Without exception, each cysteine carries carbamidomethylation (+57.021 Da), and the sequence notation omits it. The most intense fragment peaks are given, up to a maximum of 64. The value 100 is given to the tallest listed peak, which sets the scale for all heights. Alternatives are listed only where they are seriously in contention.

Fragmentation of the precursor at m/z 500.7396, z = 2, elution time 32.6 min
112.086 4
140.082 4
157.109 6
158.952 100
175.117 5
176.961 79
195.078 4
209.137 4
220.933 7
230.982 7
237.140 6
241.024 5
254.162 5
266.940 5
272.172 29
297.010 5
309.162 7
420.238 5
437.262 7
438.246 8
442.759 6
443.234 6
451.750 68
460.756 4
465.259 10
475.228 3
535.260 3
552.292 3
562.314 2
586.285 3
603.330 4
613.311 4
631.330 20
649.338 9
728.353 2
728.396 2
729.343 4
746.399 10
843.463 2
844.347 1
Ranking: {"RPPNPS[Phospho]PR": 0.99}
Mods: phosphorylation on S6
Molecular formula: C39H66N15O14P
Theoretical neutral mass: 999.4651 Da
Explained intensity: 40%
Backbone bonds with an ion: 5 of 7
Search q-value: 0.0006
Labelled peaks:
112.086 4 immonium R-NH3
140.082 4 ?
157.109 6 y1-H2O
158.952 100 ?
175.117 5 y1
176.961 79 ?
195.078 4 ?
209.137 4 ?
220.933 7 ?
230.982 7 ?
237.140 6 ?
241.024 5 ?
254.162 5 b2
266.940 5 ?
272.172 29 y2
297.010 5 ?
309.162 7 ?
420.238 5 ?
437.262 7 a4
438.246 8 y4-H3PO4
442.759 6 ?
443.234 6 ?
451.750 68 prec-H3PO4²⁺
460.756 4 ?
465.259 10 b4
475.228 3 ?
535.260 3 ?
552.292 3 y5-H3PO4
562.314 2 b5
586.285 3 ?
603.330 4 ?
613.311 4 ?
631.330 20 b6-H3PO4
649.338 9 y6-H3PO4
728.353 2 ?
728.396 2 b7-H3PO4
729.343 4 ?
746.399 10 y7-H3PO4
843.463 2 ?
844.347 1 ?

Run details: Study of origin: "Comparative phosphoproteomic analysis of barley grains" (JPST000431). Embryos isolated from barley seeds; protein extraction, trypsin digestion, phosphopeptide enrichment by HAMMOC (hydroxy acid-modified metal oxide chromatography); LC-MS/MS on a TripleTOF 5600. Sample conditions: organism: Hordeum vulgare; material: seed embryo; extract: phosphopeptide enrichment (HAMMOC). Proteins were subjected to digestion with trypsin. Analysis was carried out on TripleTOF 5600.